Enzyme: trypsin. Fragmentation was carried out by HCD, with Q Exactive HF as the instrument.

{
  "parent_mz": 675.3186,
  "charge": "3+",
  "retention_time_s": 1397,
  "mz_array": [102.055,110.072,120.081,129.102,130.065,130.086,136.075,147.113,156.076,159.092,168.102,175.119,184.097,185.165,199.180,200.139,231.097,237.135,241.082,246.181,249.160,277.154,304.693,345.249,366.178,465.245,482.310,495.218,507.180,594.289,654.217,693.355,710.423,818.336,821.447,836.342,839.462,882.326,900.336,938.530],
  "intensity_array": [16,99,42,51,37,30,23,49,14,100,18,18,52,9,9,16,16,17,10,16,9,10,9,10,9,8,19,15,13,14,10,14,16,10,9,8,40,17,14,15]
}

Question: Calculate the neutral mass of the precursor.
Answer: First m/z − 1.00728, then × 3: 2022.934 Da.

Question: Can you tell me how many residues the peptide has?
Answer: 15 amino acid residues.

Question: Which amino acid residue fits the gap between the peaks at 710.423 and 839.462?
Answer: Subtraction gives 129.039, which matches the residue mass of glutamate (E) (129.043).

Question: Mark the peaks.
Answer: y1 147.11, y2 246.18, y3 345.25, y4 482.31, y5 710.42, y6 839.46, y7 938.53, b7 900.34, y1-H2O 129.10, y1-NH3 130.09, y6-H2O 821.45, b2-H2O 241.08, b4-H2O 507.18, b5-H2O 654.22, b7-CH4SO 836.34, b7-H2O 882.33, a1 102.06, a2 231.10, int HV 237.14, int K[+100.0160]H 366.18, int K[+100.0160]HV 465.25, int EK[+100.0160]H 495.22, int VEK[+100.0160]H 594.29, imm(H) 110.07, imm(W) 159.09

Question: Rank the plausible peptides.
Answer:
1. EEEHM[+15.9949]IDWVEK[+100.0160]HVVK - 0.99